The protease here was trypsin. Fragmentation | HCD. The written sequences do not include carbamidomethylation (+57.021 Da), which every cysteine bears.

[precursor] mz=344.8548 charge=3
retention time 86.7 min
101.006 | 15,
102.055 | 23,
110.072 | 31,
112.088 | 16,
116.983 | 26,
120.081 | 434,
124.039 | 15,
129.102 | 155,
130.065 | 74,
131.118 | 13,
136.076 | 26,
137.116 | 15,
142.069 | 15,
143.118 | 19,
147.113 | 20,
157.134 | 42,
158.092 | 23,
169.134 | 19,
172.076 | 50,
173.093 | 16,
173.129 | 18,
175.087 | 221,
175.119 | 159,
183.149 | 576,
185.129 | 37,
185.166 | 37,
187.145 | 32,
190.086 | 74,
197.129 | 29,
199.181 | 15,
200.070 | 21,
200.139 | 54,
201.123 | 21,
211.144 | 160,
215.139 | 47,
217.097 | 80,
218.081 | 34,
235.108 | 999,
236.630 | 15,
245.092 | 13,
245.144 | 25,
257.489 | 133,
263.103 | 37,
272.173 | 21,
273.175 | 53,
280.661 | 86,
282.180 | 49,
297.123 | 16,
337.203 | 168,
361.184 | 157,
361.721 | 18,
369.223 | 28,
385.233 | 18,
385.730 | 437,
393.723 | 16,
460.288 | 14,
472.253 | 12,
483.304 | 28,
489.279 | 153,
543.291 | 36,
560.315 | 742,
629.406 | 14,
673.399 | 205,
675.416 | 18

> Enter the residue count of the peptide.
9 amino acid residues.

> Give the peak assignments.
{"y(1) +R": 175.119, "y(3) +GE": 361.184, "y(4) +K": 489.279, "y(4)(2+)": 245.144, "y(5) +A": 560.315, "y(5)(2+)": 280.661, "y(6) +I": 673.399, "y(6)(2+)": 337.203, "y(7)(2+) +P": 385.730, "y(7)(3+)": 257.489, "b(2) +DF": 263.103, "y(1)-NH3": 158.092, "y(4)-NH3": 472.253, "y(4)-NH3(2+)": 236.630, "y(5)-NH3": 543.291, "b(2)-H2O": 245.092, "a(2)": 235.108, "int. IA-CO": 157.134, "int. PI-CO": 183.149, "int. IA": 185.129, "int. AK": 200.139, "int. PI": 211.144, "int. PIA": 282.180, "Imm-E": 102.055, "Imm-R-NH3": 112.088, "Imm-F": 120.081}

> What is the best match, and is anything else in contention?
DFPIAKGER
Estimated confidence: 99%